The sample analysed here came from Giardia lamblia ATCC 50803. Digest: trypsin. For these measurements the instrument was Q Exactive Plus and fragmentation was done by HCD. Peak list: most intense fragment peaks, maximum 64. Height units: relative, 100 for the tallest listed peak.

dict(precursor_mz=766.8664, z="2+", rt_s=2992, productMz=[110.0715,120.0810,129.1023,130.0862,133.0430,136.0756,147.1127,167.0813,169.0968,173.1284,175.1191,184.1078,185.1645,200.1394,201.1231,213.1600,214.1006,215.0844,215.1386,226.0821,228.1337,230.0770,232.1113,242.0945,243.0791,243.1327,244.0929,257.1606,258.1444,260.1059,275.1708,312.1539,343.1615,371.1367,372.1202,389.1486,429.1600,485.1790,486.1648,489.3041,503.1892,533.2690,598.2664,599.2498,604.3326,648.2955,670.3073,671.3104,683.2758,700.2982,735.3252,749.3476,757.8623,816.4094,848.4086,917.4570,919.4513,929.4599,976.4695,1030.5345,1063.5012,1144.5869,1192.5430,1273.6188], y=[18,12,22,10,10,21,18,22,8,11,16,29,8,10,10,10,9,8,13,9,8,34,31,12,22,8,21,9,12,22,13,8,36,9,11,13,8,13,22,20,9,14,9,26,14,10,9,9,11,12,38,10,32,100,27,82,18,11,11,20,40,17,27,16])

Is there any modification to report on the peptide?
None to report.

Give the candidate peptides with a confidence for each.
QMENITPDDTLQK
Confidence: confident

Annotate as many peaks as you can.
y7: 816.41
y8: 917.46
precursor-18^2+: 757.86
a2: 232.11
b5-17: 599.25
b2: 260.11
b2-17: 243.08
y1-18: 129.10
b4-17: 486.16
internal EN: 244.09
y4: 489.30
y9: 1030.53
y1: 147.11
y10: 1144.59
y11: 1273.62
y5: 604.33
b3: 389.15
y2: 275.17
b4-18: 485.18
internal IT: 215.14
b6-17: 700.30
y2-17: 258.14
b2-18: 242.09
b3-17: 372.12
internal NI-28: 200.14
y1-17: 130.09
b5-18: 598.27
b4: 503.19
internal EN-18: 226.08
b3-18: 371.14
internal PDDTLQ: 670.31
y2-18: 257.16
internal NI: 228.13
internal TPDD: 429.16

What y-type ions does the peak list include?
y1, y2, y4, y5, y7, y8, y9, y10 and y11.

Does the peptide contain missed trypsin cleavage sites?
No.